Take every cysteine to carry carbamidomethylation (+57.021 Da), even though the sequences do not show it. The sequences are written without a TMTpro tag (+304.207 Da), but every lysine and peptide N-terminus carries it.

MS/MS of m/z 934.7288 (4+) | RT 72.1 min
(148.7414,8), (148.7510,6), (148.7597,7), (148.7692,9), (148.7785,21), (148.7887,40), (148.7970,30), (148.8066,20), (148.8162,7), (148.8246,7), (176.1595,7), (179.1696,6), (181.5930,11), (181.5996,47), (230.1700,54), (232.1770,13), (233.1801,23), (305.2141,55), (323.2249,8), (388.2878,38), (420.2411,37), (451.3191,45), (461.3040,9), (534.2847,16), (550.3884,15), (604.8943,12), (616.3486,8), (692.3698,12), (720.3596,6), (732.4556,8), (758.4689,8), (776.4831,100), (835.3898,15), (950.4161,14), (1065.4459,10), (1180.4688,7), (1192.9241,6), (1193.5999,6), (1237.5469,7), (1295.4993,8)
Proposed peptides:
- DNWDDDDDENKEEAEVKPEVK | 0.99
Formula: C136[13C]28H255N31[15N]8O58
Explained intensity: 48%
Bonds covered: 12 of 20
Residues the ladder does not order: E9-V16, P18-E19
Peak annotations: intact tag (305.2141) | b1+ (420.2411) | y1+ (451.3191) | b2+ (534.2847) | y2+ (550.3884) | y5++ (604.8943) | a3+ (692.3698) | b3+ (720.3596) | int. AEVK (732.4556) | y4-H2O+ (758.4689) | y4+ (776.4831) | b4+ (835.3898) | b5+ (950.4161) | b6+ (1065.4459) | b7+ (1180.4688) | b8+ (1295.4993)

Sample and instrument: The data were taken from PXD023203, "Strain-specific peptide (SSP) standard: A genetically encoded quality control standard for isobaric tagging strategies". Derived from Mus musculus. Conditions of this sample: material: liver; mixed channels: liver from 8 mouse strains (129S1/SvImJ, A/J, C57BL/6J, CAST/EiJ, NOD/ShiLtJ, NZO/HlLtJ, PWK/PhJ, WSB/EiJ). Digest: trypsin. Spectra from Orbitrap Eclipse, fragmentation method HCD.